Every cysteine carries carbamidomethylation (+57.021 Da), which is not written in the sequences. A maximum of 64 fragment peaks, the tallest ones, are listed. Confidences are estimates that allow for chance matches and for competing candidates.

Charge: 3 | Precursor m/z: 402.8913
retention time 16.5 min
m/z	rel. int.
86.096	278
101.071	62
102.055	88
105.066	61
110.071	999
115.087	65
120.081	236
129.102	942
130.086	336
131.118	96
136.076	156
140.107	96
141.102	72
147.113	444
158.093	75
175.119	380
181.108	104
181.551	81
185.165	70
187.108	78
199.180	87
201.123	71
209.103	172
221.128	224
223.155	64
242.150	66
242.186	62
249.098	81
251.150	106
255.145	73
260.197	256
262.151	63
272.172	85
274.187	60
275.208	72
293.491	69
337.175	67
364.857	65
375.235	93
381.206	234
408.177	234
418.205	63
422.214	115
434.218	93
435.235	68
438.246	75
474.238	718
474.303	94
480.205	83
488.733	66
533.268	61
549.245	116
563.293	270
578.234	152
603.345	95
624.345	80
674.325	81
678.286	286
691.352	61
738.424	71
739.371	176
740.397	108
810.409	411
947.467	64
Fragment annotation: y1 +K at 147.11, y2 +L at 260.20, b2 +HA at 209.10, b6++ at 381.21, b8 +AD at 947.47, b8++ at 474.24, y1-H2O at 129.10, y1-NH3 at 130.09, y2-H2O at 242.19, a2 at 181.11, imm L/I at 86.10, imm H at 110.07
Possible peptides:
1. HAK[Propionyl]RPDADLK	35%
Precursor neutral mass: 1205.652 Da

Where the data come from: The study covers Escherichia coli and Homo sapiens. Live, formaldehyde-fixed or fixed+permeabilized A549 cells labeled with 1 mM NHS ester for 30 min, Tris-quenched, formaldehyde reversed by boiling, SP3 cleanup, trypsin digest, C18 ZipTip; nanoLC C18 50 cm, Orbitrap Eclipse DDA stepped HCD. Sample details: strain: A549; material: cells; treatment: no fixation; dose: 1 mM labeling reagent; time: 30 min labeling; medium: Ham's F-12K with 10% FBS. Proteins were digested with trypsin. Spectra from Orbitrap Eclipse, fragmentation method HCD.